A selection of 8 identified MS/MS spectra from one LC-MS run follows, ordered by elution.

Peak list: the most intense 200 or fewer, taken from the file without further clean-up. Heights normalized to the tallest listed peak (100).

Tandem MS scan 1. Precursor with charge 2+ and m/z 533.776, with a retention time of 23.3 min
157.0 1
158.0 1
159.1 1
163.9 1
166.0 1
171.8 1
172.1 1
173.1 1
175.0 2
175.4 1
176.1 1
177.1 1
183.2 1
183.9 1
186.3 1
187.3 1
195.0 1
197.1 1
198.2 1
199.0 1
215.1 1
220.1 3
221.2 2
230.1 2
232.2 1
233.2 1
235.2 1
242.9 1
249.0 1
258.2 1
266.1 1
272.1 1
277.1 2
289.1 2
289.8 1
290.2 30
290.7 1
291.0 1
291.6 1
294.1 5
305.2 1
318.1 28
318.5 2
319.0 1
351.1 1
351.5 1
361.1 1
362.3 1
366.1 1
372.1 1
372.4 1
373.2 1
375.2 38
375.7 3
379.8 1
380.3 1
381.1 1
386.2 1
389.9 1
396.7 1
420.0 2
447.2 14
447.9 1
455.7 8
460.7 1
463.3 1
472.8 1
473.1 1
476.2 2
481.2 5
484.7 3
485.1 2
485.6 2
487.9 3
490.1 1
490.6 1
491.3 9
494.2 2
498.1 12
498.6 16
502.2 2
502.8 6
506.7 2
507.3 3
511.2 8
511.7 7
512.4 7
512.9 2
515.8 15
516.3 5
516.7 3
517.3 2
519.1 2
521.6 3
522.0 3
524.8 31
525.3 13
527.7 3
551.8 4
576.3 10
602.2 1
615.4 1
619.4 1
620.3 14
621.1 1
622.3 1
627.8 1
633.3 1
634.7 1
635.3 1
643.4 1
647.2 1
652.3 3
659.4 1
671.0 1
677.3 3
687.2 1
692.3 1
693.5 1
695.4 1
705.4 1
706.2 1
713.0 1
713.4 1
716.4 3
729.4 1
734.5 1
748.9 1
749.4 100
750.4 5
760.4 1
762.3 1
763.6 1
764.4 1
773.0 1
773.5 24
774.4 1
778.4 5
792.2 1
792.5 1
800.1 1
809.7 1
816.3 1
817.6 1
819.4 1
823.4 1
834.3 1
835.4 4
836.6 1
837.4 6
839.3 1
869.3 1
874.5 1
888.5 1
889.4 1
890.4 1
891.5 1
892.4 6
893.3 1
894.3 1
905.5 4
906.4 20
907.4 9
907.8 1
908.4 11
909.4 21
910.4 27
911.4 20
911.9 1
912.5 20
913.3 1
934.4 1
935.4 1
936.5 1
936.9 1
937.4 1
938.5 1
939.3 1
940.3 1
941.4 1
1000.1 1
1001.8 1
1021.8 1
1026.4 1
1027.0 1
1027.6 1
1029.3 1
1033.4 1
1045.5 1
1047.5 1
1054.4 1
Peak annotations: 447.2: y5, 576.3: y6, 491.3: b2, 620.3: b3, 677.3: b4, 778.4: b5, 835.4: b6, 892.4: b7, 524.8: parent-H2O++, 836.6: b6 isotope, 893.3: b7 isotope
Candidates: {"[+304.2071]-GEEGTGGR": "high"}
Chemical formula: C36[13C]7H72N12[15N]2O17
Bonds covered: 6 of 7
Observed mass: 1065.537 Da

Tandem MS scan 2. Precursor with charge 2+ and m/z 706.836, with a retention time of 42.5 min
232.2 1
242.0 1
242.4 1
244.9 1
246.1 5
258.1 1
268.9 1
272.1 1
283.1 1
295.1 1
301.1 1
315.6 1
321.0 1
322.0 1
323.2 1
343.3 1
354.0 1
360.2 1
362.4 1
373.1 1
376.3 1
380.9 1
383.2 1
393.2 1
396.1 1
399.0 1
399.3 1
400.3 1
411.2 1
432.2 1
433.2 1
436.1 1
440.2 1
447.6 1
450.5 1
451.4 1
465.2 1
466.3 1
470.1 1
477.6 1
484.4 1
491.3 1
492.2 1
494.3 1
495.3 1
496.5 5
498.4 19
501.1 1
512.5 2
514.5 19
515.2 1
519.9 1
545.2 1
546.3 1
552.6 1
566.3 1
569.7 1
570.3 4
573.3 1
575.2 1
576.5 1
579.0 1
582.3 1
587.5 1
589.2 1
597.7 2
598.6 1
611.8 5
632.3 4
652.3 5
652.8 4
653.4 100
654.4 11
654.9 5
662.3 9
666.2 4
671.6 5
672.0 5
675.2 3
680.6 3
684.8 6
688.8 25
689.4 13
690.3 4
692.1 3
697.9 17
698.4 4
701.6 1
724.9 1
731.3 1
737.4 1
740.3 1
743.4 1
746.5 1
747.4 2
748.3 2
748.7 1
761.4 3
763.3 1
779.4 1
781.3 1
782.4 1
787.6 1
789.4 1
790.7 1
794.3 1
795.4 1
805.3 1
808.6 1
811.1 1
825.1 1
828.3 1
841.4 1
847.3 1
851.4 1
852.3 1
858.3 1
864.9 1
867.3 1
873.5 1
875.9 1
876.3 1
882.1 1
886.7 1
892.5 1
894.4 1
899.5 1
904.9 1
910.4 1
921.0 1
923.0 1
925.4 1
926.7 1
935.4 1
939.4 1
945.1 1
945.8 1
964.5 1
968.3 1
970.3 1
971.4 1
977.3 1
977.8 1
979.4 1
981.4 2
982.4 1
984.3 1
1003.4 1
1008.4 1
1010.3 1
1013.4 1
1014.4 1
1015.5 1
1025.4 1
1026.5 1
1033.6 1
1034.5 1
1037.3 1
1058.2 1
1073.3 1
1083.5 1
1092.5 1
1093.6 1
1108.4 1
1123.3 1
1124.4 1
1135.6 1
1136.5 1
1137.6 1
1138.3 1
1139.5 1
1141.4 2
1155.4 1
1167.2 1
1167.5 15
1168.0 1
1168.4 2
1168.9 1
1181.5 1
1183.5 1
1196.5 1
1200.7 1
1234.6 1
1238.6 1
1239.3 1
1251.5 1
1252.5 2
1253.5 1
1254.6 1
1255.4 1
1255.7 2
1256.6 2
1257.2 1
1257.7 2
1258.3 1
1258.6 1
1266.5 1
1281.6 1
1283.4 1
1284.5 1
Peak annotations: 246.1: y2, 632.3: y6, 761.4: y7, 652.3: b3, 981.4: b6, 1167.5: b8, 697.9: parent-H2O++, 982.4: b6 isotope
Candidates: {"[+304.2071]-MTDEAEADAR": "high"}
Chemical formula: C50[13C]7H94N14[15N]2O23S
Bonds covered: 4 of 9
Observed mass: 1411.657 Da

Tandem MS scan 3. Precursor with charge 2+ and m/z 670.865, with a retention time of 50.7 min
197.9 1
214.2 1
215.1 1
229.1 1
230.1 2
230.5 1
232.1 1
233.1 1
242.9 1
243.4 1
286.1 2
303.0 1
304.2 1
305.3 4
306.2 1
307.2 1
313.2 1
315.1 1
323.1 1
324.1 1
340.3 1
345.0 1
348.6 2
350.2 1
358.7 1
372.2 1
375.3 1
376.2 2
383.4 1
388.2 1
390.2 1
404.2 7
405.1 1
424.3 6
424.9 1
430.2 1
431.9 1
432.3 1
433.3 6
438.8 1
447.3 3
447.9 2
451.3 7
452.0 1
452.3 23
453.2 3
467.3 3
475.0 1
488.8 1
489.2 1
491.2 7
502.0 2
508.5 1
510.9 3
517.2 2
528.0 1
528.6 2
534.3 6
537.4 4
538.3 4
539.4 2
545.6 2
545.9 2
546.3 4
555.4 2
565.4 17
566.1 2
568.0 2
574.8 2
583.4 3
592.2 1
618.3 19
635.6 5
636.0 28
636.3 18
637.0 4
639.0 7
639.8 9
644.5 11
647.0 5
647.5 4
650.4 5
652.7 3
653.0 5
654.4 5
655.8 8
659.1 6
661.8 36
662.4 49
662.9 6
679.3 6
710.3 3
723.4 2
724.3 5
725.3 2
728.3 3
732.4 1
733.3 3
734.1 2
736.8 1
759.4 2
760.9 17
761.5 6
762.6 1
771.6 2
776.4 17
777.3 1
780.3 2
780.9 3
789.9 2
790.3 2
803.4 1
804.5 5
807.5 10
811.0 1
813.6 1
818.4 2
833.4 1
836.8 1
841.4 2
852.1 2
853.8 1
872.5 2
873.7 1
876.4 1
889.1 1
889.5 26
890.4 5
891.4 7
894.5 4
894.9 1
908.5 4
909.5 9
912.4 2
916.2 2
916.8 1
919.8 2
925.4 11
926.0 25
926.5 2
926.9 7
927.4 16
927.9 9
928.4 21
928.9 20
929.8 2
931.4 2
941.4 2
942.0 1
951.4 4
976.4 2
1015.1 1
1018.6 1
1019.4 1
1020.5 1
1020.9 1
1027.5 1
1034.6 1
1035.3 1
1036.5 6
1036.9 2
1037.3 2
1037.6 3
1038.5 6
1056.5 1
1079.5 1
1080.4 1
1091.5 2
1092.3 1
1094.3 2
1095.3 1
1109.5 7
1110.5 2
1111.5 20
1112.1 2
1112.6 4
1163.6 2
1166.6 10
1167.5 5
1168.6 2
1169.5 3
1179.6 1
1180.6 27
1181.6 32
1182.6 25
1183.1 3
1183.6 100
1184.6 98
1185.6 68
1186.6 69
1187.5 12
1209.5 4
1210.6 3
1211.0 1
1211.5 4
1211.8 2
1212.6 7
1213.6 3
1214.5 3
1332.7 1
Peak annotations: 447.3: y5, 534.3: y6, 662.4: y7, 776.4: y8, 889.5: y9, 452.3: b1, 565.4: b2, 807.5: b4, 894.5: b5, 1038.5: b7, 1166.6: b9, 424.3: a1, 537.4: a2, 661.8: parent-H2O++, 453.2: b1 isotope, 777.3: y8 isotope, 890.4: y9 isotope, 1167.5: b9 isotope
Candidates: {"[+304.2071]-FINQSGSAGR": "very high"}
Chemical formula: C51[13C]7H94N16[15N]2O18
Bonds covered: 7 of 9
Observed mass: 1339.715 Da

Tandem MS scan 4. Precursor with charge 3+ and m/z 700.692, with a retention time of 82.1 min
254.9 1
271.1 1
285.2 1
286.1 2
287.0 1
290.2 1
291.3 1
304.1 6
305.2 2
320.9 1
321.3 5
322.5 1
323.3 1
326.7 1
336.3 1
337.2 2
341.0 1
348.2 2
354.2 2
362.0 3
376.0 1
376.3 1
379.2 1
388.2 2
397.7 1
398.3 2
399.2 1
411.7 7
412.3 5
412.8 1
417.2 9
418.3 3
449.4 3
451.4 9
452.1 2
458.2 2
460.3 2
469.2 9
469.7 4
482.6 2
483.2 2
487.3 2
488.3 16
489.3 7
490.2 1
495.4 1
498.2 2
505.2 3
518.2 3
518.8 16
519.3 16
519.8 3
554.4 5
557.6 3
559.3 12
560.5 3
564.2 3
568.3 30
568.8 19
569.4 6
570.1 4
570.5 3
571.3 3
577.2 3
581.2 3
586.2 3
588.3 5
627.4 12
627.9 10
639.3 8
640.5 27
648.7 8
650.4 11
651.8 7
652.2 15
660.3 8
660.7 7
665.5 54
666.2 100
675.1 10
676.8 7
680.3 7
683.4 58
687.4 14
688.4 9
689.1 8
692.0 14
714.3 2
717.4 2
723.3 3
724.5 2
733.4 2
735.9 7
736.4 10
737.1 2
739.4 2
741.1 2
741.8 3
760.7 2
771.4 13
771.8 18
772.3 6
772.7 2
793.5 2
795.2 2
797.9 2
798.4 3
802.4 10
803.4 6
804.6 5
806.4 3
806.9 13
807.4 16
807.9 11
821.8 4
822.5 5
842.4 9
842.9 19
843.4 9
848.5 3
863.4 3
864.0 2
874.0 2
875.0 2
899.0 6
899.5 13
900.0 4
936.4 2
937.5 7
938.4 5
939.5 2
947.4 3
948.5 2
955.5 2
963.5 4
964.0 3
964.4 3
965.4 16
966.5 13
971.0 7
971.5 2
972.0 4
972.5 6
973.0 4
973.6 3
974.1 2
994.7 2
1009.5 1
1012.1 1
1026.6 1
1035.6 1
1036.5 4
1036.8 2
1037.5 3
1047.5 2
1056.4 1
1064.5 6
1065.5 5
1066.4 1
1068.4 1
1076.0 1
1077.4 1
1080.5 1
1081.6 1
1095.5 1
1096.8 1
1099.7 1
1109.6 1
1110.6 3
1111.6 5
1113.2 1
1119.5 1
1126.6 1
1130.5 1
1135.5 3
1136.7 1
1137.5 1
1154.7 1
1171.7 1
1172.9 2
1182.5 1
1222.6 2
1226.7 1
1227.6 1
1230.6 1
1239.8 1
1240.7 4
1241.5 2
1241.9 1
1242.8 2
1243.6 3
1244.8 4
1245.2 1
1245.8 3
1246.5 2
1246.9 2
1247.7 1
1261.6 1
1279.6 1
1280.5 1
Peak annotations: 304.1: y2, 417.2: y3, 488.3: y4, 559.3: y5, 687.4: y7, 802.4: y8, 965.4: y9, 1064.5: y10, 689.1: y13++, 505.2: b2, 652.2: b3, 723.3: b4, 937.5: b6, 469.2: b6++, 1036.5: b7, 518.8: b7++, 1135.5: b8, 568.3: b8++, 771.8: b12++, 806.9: b13++, 842.9: b14++, 418.3: y3 isotope, 489.3: y4 isotope, 560.5: y5 isotope, 803.4: y8 isotope, 938.4: b6 isotope, 1065.5: y10 isotope, 1136.7: b8 isotope
Candidates: {"[+304.2071]-EAM[+15.9949]AVDVVYDGAAALER": "high"}
Chemical formula: C84[13C]7H147N21[15N]2O31S
Bonds covered: 12 of 16
Observed mass: 2099.054 Da

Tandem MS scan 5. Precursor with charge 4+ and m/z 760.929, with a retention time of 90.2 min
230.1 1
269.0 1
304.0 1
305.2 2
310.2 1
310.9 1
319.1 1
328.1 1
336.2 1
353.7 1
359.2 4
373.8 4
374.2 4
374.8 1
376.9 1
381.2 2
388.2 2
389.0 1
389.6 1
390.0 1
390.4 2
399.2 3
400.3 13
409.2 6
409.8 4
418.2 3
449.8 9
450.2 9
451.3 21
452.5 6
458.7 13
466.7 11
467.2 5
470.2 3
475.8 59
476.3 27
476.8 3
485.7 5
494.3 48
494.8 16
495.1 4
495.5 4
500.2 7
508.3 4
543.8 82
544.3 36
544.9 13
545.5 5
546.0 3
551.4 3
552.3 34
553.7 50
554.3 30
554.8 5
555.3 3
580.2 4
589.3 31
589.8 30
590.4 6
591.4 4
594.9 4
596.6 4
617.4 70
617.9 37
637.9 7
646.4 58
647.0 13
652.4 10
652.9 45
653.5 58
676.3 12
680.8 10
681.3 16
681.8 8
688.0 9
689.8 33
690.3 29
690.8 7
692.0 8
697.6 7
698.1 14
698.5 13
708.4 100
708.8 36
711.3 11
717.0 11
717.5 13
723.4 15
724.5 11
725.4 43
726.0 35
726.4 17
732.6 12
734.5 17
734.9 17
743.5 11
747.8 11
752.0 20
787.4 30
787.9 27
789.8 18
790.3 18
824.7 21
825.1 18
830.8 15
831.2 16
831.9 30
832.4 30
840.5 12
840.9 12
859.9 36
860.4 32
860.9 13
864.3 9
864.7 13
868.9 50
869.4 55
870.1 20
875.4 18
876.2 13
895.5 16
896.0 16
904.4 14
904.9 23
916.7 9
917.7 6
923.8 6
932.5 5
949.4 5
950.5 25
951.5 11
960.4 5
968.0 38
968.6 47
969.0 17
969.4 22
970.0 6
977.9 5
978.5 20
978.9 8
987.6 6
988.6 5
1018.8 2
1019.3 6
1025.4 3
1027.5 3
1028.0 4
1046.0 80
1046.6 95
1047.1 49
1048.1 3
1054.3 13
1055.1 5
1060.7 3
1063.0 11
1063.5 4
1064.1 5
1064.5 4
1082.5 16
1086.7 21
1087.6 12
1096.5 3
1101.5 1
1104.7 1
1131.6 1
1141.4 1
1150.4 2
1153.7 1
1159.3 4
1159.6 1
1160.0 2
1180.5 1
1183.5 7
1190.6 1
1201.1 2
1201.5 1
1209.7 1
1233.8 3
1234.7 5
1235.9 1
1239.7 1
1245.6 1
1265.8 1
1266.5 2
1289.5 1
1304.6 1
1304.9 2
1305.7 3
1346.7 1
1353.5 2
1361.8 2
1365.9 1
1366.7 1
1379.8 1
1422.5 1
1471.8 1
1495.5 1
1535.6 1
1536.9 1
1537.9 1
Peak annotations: 451.3: y1, 552.3: y2, 950.5: y6, 475.8: y6++, 589.3: y8++, 725.4: y11++, 789.8: y12++, 840.5: y13++, 869.4: y14++, 904.9: y15++, 978.5: y16++, 1027.5: y17++, 1063.0: y18++, 418.2: b1, 916.7: b6, 987.6: b7, 1086.7: b8, 1233.8: b9, 968.0: b17++, 1046.6: b18++, 1159.3: b20++, 698.5: b4-H2O, 875.4: y23+++ or b15++, 452.5: y1 isotope, 917.7: b6 isotope, 951.5: y6 isotope, 1087.6: b8 isotope
Candidates: {"[+304.2071]-LLANTVAVFAGTEASNARPETATK[+304.2071]": "very high"}
Chemical formula: C121[13C]14H224N32[15N]4O42
Bonds covered: 15 of 23
Observed mass: 3039.687 Da

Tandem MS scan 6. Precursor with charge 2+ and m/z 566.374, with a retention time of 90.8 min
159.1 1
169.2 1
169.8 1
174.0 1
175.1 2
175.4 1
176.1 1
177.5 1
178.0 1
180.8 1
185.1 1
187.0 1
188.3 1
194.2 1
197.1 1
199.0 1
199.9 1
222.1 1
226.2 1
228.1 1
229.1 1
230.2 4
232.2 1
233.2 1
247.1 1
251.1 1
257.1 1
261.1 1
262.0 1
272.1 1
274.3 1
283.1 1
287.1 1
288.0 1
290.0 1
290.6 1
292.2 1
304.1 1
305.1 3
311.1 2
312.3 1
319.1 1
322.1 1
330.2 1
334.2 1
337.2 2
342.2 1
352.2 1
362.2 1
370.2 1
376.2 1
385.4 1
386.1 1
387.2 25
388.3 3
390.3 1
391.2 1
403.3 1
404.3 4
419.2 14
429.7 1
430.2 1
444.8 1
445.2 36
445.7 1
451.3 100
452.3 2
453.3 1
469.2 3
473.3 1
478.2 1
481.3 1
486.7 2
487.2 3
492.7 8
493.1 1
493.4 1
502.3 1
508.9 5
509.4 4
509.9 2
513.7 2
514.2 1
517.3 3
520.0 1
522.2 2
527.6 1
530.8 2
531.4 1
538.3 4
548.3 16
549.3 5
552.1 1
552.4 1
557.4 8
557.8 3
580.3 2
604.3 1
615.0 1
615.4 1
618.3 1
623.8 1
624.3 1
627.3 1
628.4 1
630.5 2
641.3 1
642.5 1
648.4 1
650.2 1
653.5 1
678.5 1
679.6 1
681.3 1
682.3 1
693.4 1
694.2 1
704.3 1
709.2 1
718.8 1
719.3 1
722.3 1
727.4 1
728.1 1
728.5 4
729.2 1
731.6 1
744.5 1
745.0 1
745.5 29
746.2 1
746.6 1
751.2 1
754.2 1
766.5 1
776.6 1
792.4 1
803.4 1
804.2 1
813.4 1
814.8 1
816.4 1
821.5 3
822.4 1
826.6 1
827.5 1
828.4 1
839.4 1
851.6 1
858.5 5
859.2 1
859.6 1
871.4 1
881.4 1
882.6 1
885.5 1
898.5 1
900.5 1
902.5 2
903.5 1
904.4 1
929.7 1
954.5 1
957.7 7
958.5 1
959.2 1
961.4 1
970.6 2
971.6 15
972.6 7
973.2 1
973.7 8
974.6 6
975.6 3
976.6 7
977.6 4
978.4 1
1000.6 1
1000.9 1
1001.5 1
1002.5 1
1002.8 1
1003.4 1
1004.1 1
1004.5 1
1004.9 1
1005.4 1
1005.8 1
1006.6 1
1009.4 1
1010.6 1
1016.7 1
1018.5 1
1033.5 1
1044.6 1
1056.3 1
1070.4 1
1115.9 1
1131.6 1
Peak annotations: 387.2: y3, 728.5: y6, 404.3: b1, 517.3: b2, 745.5: b4, 858.5: b5, 957.7: b6, 557.4: parent-H2O++, 388.3: y3 isotope
Candidates: {"[+304.2071]-VLLDLVR": "very high"}
Chemical formula: C46[13C]7H95N11[15N]2O13
Bonds covered: 5 of 6
Observed mass: 1130.733 Da

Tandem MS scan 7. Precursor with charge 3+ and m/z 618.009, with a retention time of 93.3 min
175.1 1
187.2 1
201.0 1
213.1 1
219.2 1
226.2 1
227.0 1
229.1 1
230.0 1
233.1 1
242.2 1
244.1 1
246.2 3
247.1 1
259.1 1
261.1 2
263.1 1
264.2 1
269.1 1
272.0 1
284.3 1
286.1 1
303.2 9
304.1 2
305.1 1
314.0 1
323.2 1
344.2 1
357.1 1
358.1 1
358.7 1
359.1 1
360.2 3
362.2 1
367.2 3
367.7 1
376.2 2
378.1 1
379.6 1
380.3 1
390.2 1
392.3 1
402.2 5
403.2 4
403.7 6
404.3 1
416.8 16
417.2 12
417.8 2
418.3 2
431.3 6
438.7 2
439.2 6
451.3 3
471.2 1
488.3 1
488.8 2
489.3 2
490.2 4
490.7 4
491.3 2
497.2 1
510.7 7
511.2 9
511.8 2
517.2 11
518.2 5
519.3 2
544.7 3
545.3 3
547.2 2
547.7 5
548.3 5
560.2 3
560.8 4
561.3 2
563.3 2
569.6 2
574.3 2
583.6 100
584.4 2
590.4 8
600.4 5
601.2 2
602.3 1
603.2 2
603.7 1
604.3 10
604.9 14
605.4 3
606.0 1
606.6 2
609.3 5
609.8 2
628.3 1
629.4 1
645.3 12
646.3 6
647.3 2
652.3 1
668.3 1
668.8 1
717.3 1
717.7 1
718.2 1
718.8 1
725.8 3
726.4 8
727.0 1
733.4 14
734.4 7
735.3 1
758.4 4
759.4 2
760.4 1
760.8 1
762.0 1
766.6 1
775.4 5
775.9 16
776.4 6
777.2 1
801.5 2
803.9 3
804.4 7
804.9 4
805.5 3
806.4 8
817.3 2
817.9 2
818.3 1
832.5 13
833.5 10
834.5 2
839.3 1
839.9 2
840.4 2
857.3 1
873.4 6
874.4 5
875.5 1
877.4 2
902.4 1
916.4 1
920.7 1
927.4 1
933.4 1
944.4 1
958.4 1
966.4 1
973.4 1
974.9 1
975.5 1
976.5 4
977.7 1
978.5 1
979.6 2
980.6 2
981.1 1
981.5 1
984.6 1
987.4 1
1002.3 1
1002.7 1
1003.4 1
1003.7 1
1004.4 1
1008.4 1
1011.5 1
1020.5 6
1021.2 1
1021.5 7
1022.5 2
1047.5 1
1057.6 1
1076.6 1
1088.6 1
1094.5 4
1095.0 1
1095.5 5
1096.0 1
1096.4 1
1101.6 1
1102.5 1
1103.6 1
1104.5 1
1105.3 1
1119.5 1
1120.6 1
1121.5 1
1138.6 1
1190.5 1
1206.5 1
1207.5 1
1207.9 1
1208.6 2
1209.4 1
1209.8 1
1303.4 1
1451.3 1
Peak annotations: 246.2: y2, 303.2: y3, 402.2: y4, 517.2: y5, 645.3: y6, 758.4: y7, 873.4: y8, 1020.5: y9, 511.2: y9++, 560.2: y10++, 733.4: b4, 832.5: b5, 416.8: b5++, 1094.5: b7, 604.3: b8++, 726.4: b10++, 775.9: b11++, 803.9: b12++, 646.3: y6 isotope, 734.4: b4 isotope, 759.4: y7 isotope
Candidates: {"[+304.2071]-VDTLVFDIQDVGAR": "high"}
Chemical formula: C76[13C]7H135N19[15N]2O26
Bonds covered: 9 of 13
Observed mass: 1851.005 Da

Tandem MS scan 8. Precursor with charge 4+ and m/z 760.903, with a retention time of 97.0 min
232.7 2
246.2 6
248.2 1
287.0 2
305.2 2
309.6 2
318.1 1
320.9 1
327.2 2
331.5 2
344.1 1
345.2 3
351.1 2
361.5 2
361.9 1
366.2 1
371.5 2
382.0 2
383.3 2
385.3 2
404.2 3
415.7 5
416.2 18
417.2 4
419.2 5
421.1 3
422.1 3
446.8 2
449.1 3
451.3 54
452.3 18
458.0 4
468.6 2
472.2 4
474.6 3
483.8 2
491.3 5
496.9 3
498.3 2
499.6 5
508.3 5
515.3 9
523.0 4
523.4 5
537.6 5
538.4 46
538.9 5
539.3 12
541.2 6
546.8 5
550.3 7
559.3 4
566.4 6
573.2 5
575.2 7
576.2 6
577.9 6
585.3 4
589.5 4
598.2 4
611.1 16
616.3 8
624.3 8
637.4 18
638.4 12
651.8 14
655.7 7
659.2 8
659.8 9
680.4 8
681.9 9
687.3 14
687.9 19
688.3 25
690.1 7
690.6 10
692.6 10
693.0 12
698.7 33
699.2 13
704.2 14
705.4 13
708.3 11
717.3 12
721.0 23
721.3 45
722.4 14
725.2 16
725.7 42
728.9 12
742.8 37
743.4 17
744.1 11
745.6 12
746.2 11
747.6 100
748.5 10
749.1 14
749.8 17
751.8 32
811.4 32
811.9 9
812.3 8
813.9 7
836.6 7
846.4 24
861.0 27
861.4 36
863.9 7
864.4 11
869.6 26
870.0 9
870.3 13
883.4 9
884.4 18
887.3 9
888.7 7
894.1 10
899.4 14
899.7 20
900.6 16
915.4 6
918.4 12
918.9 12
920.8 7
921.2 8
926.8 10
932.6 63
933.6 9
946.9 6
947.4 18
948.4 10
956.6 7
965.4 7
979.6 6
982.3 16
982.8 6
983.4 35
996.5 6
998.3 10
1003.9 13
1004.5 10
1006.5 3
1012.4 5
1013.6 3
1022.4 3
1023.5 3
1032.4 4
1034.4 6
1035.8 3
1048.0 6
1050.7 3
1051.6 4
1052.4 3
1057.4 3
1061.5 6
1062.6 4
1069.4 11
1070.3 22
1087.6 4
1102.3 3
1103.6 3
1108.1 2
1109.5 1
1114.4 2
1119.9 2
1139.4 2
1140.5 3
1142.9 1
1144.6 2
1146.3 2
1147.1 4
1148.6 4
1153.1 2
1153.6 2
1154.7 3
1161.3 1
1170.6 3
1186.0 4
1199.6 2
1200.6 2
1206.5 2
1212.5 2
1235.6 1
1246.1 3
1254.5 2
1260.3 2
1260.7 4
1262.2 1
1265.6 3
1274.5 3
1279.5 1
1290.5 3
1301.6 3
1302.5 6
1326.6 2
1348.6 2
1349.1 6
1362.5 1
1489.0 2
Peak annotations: 246.2: y2, 345.2: y3, 416.2: y4, 515.3: y5, 846.4: y8, 947.4: y9, 1034.4: y10, 704.2: y20+++, 811.4: b11++, 861.4: b12++, 918.9: b13++, 1003.9: b15++, 491.3: a2, 417.2: y4 isotope, 948.4: y9 isotope
Candidates: {"[+304.2071]-TLPEWIHEVVLVDGNSTDDTVAVAR": "high"}
Chemical formula: C128[13C]7H215N33[15N]2O44
Bonds covered: 11 of 24
Observed mass: 3039.583 Da

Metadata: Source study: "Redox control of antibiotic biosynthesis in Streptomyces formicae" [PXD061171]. Taxonomy: Streptomyces formicae. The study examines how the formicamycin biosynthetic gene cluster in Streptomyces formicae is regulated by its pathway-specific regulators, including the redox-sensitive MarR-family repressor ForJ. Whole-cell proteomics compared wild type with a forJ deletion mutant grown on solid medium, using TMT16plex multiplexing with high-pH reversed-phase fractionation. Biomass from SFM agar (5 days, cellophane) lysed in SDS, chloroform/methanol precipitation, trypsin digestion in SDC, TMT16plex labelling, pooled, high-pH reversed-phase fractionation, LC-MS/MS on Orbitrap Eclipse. Experimental condition: material: whole-cell biomass; medium: SFM agar; time: 5 days growth. Proteins were digested with trypsin. Acquisition: CID on Orbitrap Eclipse. Fragment m/z values are accurate only to about 0.5.